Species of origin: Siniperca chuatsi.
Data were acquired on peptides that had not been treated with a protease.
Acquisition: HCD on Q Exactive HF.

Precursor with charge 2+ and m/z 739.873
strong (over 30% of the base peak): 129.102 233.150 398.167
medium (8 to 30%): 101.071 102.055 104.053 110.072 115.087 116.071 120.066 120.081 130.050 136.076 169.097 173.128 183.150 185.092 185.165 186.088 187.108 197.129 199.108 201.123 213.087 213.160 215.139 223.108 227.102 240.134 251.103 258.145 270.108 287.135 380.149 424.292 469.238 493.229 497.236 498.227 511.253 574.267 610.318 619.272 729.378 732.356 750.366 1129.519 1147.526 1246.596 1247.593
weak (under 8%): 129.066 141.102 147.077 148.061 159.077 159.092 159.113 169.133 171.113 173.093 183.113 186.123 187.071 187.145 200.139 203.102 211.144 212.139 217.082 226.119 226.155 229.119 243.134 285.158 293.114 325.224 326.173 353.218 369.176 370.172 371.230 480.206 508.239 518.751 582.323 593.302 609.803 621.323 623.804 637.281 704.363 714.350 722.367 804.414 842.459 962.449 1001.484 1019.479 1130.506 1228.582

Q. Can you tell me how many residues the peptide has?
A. Residues: 13.

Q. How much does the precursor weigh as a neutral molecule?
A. Result 1477.731 Da; calc: (m/z − 1.00728) × 2.

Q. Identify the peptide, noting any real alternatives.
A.
1. EKSYELPDGQVIT - confident, 99%

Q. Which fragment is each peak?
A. y1 120.066; y2 233.150; y7 729.378; y8 842.459; b2 258.145; b4 508.239; b5 637.281; b6 750.366; b8 962.449; b9 1019.479; b10 1147.526; b10 2+ 574.267; b11 1246.596; b11 2+ 623.804; y2-H2O 215.139; b2-H2O 240.134; b5-H2O 619.272; b6-H2O 732.356; b10-H2O 1129.519; b10-NH3 1130.506; b11-H2O 1228.582; a1 102.055; int. PDG 270.108; int. GQV 285.158; int. LPD 326.173; int. PDGQ 398.167; int. SYEL 493.229; int. PDGQV 497.236; int. PDGQVI 610.318; immonium Q 101.071; immonium Y 136.076; b11 13C 1247.593

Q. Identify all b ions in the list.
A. b2, b4, b5, b6, b8, b9, b10 and b11.

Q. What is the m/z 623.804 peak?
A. That peak, m/z 623.804, is b11 2+: the first 11 residues (EKSYELPDGQV), charge 2+.

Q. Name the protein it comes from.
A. Skeletal muscle alpha-actin (Q6TKP3), residues 239 to 251 (shared; other genes: 2).

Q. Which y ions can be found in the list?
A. y1, y2, y7 and y8.